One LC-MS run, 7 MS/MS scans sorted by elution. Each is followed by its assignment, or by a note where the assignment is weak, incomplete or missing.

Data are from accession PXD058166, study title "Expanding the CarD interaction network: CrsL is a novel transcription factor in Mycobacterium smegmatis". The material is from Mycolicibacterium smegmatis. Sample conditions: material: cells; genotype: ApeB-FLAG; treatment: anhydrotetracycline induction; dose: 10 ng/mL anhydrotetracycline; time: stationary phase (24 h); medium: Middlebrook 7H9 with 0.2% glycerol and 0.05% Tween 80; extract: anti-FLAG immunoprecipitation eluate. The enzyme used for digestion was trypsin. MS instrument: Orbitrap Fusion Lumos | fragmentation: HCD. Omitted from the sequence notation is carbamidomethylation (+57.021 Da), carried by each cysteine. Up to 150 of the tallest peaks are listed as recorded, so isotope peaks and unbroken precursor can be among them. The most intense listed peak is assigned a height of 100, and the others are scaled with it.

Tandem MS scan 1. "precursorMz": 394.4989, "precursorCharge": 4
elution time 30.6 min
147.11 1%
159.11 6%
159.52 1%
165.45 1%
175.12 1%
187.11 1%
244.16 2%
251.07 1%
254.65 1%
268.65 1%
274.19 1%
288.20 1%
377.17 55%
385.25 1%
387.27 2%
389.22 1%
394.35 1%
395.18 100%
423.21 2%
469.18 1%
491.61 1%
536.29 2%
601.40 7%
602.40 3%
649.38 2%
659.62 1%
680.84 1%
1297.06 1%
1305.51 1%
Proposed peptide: RHEILQLSLLKPK (fairly high)
Mods: none | Cleavages seen: 6 of 12 | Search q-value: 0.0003 | Precursor neutral mass: 1573.966 Da
Assigned peaks: 649.38 b5+, 244.16 y2+, 536.29 b4+, 423.21 b3+, 389.22 b6++, 268.65 b4++, 147.11 y1+

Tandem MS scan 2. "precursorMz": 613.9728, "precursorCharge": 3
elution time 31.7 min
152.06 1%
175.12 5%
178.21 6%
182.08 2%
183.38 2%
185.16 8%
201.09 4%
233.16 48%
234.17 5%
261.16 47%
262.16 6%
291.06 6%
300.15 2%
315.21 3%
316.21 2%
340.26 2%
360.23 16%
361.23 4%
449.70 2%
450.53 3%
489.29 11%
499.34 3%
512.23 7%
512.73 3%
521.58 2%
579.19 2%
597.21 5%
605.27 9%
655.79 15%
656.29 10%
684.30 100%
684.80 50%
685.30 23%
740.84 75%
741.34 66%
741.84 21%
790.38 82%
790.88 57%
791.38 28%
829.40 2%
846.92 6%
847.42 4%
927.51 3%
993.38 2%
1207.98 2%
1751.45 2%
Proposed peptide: FLVLGTGETCTGDSARR (high)
Mods: only the fixed ones | Cleavages seen: 9 of 16 | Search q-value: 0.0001 | Precursor neutral mass: 1838.897 Da
Assigned peaks: 684.30 y13++, 790.38 y15++, 740.84 y14++, 741.34 y14++ iso1, 790.88 y15++ iso1, 684.80 y13++ iso1, 233.16 a2+, 261.16 b2+, 791.38 y15++ iso2, 685.30 y13++ iso2, 741.84 y14++ iso2, 360.23 b3+, 655.79 y12++, 489.29 y4+, 656.29 y12++ iso1, 605.27 y11++, 512.23 y9++, 846.92 y16++, 262.16 b2+ iso1, 234.17 a2+ iso1, 175.12 y1+, 361.23 b3+ iso1, 847.42 y16++ iso1, 512.73 y9++ iso1

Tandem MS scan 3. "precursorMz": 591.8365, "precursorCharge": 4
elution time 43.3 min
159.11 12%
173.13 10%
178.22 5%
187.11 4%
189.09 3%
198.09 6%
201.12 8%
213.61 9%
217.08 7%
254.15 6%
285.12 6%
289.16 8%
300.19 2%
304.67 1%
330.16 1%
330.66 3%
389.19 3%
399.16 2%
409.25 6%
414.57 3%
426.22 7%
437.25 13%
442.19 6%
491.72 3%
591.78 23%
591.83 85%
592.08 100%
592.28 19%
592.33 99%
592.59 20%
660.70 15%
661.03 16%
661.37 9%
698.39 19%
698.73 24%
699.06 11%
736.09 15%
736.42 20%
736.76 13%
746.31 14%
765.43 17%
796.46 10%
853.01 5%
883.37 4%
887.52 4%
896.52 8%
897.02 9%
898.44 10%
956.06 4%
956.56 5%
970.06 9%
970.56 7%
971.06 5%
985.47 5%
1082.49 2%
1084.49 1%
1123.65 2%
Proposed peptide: ASLIVATRVPDRVAAALSFHGGR (fairly high)
Mods: none | Cleavages seen: 9 of 22 | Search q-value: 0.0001 | Precursor neutral mass: 2363.317 Da
Assigned peaks: 592.08 parent++++ iso1, 592.33 parent++++ iso2, 591.83 parent++++, 698.73 y20+++ iso1, 592.59 parent++++ iso3, 736.42 y21+++ iso1, 698.39 y20+++, 661.03 y19+++ iso1, 736.09 y21+++, 660.70 y19+++, 736.76 y21+++ iso2, 699.06 y20+++ iso2, 796.46 b16++, 173.13 SL-CO internal, 661.37 y19+++ iso2, 897.02 b18++ iso1, 213.61 y4++, 970.06 b19++, 896.52 b18++, 289.16 y3+, 201.12 SL internal, 426.22 y4+, 970.56 b19++ iso1, 254.15 b3-H2O+, 853.01 b17++, 971.06 b19++ iso2, 887.52 b18-H2O++, 330.66 y6++, 414.57 y12+++, 1123.65 b11+

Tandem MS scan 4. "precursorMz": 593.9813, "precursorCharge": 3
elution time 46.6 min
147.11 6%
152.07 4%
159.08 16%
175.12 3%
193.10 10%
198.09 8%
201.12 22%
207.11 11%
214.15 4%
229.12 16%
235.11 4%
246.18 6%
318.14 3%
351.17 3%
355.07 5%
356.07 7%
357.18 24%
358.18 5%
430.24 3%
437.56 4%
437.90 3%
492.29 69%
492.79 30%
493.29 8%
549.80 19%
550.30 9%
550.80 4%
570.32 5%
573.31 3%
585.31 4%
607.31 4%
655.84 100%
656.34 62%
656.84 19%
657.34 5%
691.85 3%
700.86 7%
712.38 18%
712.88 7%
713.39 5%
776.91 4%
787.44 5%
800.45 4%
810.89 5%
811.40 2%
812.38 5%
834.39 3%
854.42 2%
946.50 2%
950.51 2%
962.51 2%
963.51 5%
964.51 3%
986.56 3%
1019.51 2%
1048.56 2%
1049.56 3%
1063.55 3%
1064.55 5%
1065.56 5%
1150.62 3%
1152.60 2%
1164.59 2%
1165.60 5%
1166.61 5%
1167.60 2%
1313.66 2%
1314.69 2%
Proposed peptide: DLQIPDDPASAIAAARR (fairly high)
Mods: none | Cleavages seen: 7 of 16 | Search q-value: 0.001 | Precursor neutral mass: 1778.922 Da
Assigned peaks: 655.84 y13++, 492.29 y10++, 656.34 y13++ iso1, 492.79 y10++ iso1, 357.18 b3+, 201.12 a2+, 549.80 y11++, 656.84 y13++ iso2, 712.38 y14++, 159.08 AS internal, 229.12 b2+, 550.30 y11++ iso1, 493.29 y10++ iso2, 712.88 y14++ iso1, 358.18 b3+ iso1, 657.34 y13++ iso3, 713.39 y14++ iso2, 607.31 y12++, 550.80 y11++ iso2, 175.12 y1+

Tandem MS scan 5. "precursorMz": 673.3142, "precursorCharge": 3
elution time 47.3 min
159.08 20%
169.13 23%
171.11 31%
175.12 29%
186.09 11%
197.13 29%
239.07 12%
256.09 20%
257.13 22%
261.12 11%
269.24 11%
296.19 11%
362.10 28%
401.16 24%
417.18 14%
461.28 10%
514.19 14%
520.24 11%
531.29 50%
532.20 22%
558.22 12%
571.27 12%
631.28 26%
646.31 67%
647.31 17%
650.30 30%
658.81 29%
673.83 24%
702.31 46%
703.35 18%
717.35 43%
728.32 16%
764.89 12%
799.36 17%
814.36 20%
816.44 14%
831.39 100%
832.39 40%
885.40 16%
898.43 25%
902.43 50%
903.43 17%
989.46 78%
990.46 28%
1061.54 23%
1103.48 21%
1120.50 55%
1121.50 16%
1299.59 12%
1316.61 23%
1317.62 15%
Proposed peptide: AVMDDVAPVMSANADNLER (high)
Mods: none | Cleavages seen: 14 of 18 | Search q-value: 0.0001 | Precursor neutral mass: 2016.921 Da
Assigned peaks: 831.39 y7+, 989.46 y9+, 646.31 y5+, 1120.50 y10+, 531.29 y4+, 902.43 y8+, 702.31 b7+, 717.35 y6+, 832.39 y7+ iso1, 171.11 b2+, 650.30 y12-NH3++, 175.12 y1+, 658.81 y12++, 197.13 PV internal, 362.10 MDD internal, 990.46 y9+ iso1, 631.28 b6+, 898.43 b9+, 401.16 DDVA internal, 169.13 PV-CO internal, 1316.61 y12+, 532.20 b5+, 1103.48 y10-NH3+, 159.08 SA internal, 814.36 y7-NH3+, 647.31 y5+ iso1, 799.36 b8+, 903.43 y8+ iso1, 1121.50 y10+ iso1, 885.40 y8-NH3+, 1317.62 y12+ iso1, 417.18 b4+, 514.19 b5-H2O+, 1299.59 y12-NH3+, 186.09 AN internal

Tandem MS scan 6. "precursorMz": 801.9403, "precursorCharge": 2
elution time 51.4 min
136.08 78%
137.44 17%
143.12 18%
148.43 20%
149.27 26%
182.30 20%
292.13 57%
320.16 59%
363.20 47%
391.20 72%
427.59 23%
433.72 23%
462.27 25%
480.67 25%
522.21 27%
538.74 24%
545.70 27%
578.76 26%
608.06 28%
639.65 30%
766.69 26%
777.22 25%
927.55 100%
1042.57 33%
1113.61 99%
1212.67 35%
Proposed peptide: VGYAVADPEIVTALGK (fairly high)
Mods: none | Cleavages seen: 5 of 15 | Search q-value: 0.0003 | Precursor neutral mass: 1601.866 Da
Assigned peaks: 927.55 y9+, 1113.61 y11+, 136.08 imm. Y, 391.20 b4+, 320.16 b3+, 292.13 GYA internal, 363.20 a4+, 1212.67 y12+, 1042.57 y10+

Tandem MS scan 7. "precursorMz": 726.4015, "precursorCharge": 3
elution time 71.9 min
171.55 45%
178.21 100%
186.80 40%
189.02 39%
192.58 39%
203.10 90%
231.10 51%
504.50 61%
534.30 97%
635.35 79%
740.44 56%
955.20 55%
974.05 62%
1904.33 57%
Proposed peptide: TEMLETGLKVVDLLTPYVR (low)
Precursor neutral mass: 2176.183 Da
Assigned peaks: 534.30 y4+, 203.10 a2+, 635.35 y5+, 974.05 y17++, 231.10 b2+